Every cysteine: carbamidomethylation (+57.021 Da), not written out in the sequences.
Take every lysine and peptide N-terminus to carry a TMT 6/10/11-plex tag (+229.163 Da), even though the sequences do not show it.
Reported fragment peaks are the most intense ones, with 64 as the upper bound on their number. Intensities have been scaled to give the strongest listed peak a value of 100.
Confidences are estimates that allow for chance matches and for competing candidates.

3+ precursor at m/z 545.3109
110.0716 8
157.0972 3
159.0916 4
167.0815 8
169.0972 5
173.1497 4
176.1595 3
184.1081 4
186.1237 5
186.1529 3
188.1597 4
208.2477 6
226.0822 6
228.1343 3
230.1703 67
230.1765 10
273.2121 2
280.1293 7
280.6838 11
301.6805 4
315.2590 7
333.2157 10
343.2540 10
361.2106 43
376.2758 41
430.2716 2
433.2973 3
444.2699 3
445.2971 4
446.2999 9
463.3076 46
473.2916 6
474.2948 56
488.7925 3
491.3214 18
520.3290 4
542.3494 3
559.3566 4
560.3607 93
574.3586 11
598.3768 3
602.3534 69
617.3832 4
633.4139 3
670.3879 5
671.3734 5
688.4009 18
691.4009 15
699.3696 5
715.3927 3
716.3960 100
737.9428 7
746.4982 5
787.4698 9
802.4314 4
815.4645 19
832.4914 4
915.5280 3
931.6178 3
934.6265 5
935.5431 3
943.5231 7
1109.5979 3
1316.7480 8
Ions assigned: 716.3960 -> b4 | 560.3607 -> y3 | 602.3534 -> b3 | 230.1703 -> cleaved tag | 474.2948 -> b2 | 463.3076 -> y2 | 361.2106 -> b1 | 376.2758 -> y1 | 815.4645 -> b5 | 688.4009 -> a4 | 691.4009 -> y4 | 280.6838 -> y3(2+) | 574.3586 -> a3 | 333.2157 -> a1 | 787.4698 -> a5 | 446.2999 -> a2 | 943.5231 -> b6 | 699.3696 -> b4-NH3 | 802.4314 -> y5-NH3 | 445.2971 -> y2-H2O | 542.3494 -> y3-H2O | 228.1343 -> VQ internal | 915.5280 -> a6
Putative peptide: MLQNVQMPSK, 0.99
Chemical formula: C65[13C]8H126N16[15N]2O19S2 | Intensity explained: 76% | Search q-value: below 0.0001 | From protein: Dipeptidyl peptidase 4 (DPP4, P27487) | Position in protein: 503-512 | Organism: Homo sapiens

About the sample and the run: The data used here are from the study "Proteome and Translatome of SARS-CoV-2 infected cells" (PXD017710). The sample is from Homo sapiens. Sample details: run type: fraction series; material: cells; fraction: 7. The peptides result from digestion with trypsin. Mass spectrometer: Q Exactive HF. Fragmentation method: HCD.